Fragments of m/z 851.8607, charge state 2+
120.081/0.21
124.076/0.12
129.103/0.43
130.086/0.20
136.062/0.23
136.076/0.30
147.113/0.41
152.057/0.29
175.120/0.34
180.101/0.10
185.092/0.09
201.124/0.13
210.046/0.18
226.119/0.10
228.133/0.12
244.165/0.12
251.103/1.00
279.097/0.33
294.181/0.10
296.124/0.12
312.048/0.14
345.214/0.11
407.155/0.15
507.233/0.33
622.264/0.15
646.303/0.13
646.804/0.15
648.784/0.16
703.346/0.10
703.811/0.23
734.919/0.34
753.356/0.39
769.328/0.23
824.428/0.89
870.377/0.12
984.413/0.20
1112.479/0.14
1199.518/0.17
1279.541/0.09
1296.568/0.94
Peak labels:
ion	m/z
y1 +R	175.120
y4 +MNS	507.233
y5 +D	622.264
y6 +F	769.328
y7 +T	870.377
y8 +N	984.413
y9 +Q	1112.479
y10 +S	1199.518
y11 +P	1296.568
y11^2+	648.784
b2 +DY	279.097
b3 +Q	407.155
y11-NH3	1279.541
y12-H2O^2+	703.811
a2	251.103
int PS	185.092
int QP	226.119
Imm-F	120.081
Imm-Y	136.076
Candidate sequences:
#1 DYQPSQNTFDMNSR, probability 99%
Mods: none
Chemical formula: C70H103N21O27S
Matched intensity: 52%
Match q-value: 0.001
Protein match: Splicing factor U2AF 65 kDa subunit (uaf-1, P90978)
Residues: 266-279
Order not shown by the fragments: D1-Y2, M11-S13

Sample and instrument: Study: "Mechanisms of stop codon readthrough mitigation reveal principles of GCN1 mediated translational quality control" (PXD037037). Organisms in this study: Caenorhabditis elegans and Homo sapiens. The peptides come from proteins digested with trypsin. Spectra were acquired by HCD fragmentation; the instrument was Q Exactive HF.